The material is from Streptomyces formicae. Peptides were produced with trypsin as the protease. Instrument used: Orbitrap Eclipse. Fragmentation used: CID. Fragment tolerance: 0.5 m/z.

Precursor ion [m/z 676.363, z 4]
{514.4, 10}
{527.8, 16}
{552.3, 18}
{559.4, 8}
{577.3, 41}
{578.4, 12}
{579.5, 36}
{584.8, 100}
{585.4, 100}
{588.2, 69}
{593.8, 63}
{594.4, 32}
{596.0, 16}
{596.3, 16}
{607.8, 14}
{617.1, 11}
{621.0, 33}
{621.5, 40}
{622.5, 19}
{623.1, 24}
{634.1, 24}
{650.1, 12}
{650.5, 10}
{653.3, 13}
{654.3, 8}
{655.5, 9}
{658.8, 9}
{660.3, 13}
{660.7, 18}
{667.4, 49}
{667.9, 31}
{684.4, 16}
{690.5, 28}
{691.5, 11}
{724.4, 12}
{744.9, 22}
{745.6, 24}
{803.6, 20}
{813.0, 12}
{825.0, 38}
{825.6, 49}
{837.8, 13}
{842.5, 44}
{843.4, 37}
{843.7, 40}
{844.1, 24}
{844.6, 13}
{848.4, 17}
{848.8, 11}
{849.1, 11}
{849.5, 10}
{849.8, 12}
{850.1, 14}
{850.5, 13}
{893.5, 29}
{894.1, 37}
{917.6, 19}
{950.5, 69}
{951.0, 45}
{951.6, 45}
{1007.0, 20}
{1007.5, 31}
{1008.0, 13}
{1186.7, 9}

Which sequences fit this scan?
[+304.2071]-GNTLLNHC[+57.0215]GIRPDLLAYTVDR (firm)

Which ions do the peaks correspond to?
b13^3 585.4; y16^2 951.0; b3 577.3; y14^2 825.0; y17^2 1007.5; y15^2 893.5; b4 690.5; y13^2 744.9; b5 803.6; b6 917.6; b7^2 527.8; b8^2 607.8; y5 653.3; y6 724.4; b3 M+1 578.4; b4 M+1 691.5; b3-18 559.4